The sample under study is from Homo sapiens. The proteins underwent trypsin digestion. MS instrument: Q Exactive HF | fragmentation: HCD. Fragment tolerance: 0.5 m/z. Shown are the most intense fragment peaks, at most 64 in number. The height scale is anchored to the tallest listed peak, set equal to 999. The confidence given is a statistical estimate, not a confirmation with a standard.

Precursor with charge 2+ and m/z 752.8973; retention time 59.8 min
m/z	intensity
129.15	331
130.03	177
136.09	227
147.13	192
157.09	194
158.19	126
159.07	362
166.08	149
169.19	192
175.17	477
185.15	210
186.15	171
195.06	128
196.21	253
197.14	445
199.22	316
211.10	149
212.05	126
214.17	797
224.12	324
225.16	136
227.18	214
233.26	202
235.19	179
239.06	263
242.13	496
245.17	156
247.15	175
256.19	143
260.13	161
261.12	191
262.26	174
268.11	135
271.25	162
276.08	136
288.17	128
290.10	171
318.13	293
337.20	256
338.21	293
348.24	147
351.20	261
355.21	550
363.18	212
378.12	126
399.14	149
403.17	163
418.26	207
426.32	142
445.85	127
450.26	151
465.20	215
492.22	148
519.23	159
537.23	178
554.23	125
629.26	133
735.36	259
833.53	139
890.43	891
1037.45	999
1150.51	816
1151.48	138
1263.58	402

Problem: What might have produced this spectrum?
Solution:
  QLILFGGFHESTR 99%

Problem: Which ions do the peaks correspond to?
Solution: 1037.45 is y(9); 890.43 is y(8); 1150.51 is y(10); 214.17 is a(2); 355.21 is b(3); 242.13 is b(2); 175.17 is y(1); 1263.58 is y(11); 224.12 is b(2)-H2O; 338.21 is b(3)-NH3; 337.20 is b(3)-H2O; 363.18 is y(3); 157.09 is y(1)-H2O; 519.23 is y(9)^2; 450.26 is b(4)-H2O; 492.22 is y(4); 1151.48 is y(10)+i; 276.08 is y(2); 629.26 is y(5); 445.85 is y(8)^2

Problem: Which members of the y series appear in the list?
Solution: y1, y2, y3, y4, y5, y8, y9, y10 and y11.